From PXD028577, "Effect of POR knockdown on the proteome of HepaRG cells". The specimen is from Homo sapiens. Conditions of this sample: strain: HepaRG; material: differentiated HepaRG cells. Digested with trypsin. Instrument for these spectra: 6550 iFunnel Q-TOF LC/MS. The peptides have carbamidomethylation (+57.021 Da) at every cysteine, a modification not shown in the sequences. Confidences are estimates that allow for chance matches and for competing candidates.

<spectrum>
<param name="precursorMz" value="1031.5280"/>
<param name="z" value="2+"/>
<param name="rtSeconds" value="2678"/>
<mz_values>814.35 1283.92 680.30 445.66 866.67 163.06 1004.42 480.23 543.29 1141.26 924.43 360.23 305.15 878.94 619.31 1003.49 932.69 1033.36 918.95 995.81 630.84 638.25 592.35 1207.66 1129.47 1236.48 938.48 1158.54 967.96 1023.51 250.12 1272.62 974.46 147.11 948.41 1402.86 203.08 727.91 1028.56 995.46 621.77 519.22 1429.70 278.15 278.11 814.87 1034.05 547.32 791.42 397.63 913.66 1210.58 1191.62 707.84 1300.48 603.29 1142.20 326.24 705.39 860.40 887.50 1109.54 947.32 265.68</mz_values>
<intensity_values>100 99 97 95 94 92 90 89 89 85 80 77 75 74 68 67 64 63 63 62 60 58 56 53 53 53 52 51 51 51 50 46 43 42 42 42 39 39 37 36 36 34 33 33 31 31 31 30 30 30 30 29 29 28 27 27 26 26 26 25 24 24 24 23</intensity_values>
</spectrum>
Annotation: 278.15 -> y2, 480.23 -> y4, 680.30 -> y6, 924.43 -> y8, 1158.54 -> y10, 326.24 -> b3, 592.35 -> b5, 860.40 -> y15-17^2, 887.50 -> b8-17
Candidate: LLVEHQAISFMLAEMAMK (prob. 90%)
PTMs: none; Chemical formula: C92H152N22O25S3; Share of listed intensity explained: 15%; Backbone bonds with an ion: 7 of 17; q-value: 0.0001; From protein: Medium-chain specific acyl-CoA dehydrogenase, mitochondrial (ACADM, P11310); Position in protein: 312-329; Taxon: Homo sapiens; Order taken from the database: L1-V3, E4-H5, Q6-I8, S9-F10, M11-L12, A13-E14, M15-A16, M17-K18